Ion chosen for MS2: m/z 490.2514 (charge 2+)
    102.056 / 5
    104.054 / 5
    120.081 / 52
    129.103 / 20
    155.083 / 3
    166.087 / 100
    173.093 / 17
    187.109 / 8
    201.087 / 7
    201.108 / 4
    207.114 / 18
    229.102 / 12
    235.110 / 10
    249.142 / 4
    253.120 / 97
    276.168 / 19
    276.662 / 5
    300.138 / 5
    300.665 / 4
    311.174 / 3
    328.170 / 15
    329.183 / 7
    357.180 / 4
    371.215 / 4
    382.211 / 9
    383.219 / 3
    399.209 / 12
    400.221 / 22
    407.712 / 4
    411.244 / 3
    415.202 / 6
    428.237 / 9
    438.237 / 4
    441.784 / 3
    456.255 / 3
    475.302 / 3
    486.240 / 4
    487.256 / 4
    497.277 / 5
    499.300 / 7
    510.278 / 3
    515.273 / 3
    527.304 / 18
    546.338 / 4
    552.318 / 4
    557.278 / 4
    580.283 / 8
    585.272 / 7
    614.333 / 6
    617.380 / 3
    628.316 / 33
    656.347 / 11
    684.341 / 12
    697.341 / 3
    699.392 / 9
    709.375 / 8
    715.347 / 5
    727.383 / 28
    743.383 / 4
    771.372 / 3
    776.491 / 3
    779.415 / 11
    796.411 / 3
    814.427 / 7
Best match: AEKAPMVSF 0.99
PTMs: none
Calculated monoisotopic mass: 978.4845 Da
Error: +3.9 ppm
Intensity explained: 71%
Bonds covered: 7 of 8
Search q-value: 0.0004
Cleavage: one end was not made by the enzyme
Order not fixed by the main ion series: A1-E2
Labelled peaks:
    102.056 / 5 imm(E)
    104.054 / 5 imm(M)
    120.081 / 52 imm(F)
    129.103 / 20 n/a
    155.083 / 3 n/a
    166.087 / 100 y1
    173.093 / 17 a2
    187.109 / 8 internal-VS
    201.087 / 7 b2
    201.108 / 4 internal-PM-CO
    207.114 / 18 n/a
    229.102 / 12 internal-PM
    235.110 / 10 y2-H2O
    249.142 / 4 b5++
    253.120 / 97 y2
    276.168 / 19 n/a
    276.662 / 5 n/a
    300.138 / 5 internal-APM
    300.665 / 4 n/a
    311.174 / 3 b3-H2O
    328.170 / 15 internal-PMV
    329.183 / 7 b3
    357.180 / 4 n/a
    371.215 / 4 n/a
    382.211 / 9 b4-H2O
    383.219 / 3 n/a
    399.209 / 12 internal-APMV
    400.221 / 22 b4
    407.712 / 4 b8++
    411.244 / 3 n/a
    415.202 / 6 internal-PMVS
    428.237 / 9 internal-KAPM
    438.237 / 4 n/a
    441.784 / 3 n/a
    456.255 / 3 n/a
    475.302 / 3 n/a
    486.240 / 4 n/a
    487.256 / 4 n/a
    497.277 / 5 b5
    499.300 / 7 n/a
    510.278 / 3 n/a
    515.273 / 3 n/a
    527.304 / 18 n/a
    546.338 / 4 n/a
    552.318 / 4 n/a
    557.278 / 4 n/a
    580.283 / 8 y5
    585.272 / 7 n/a
    614.333 / 6 n/a
    617.380 / 3 n/a
    628.316 / 33 b6
    656.347 / 11 n/a
    684.341 / 12 n/a
    697.341 / 3 n/a
    699.392 / 9 a7
    709.375 / 8 b7-H2O
    715.347 / 5 n/a
    727.383 / 28 b7
    743.383 / 4 n/a
    771.372 / 3 n/a
    776.491 / 3 n/a
    779.415 / 11 y7
    796.411 / 3 b8-H2O
    814.427 / 7 n/a

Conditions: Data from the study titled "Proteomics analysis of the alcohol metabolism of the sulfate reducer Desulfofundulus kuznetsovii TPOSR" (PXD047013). This one is from Desulfofundulus sp. TPOSR. Proteins were digested with trypsin. Tandem mass spectra were obtained on Orbitrap Exploris 480 by means of HCD fragmentation.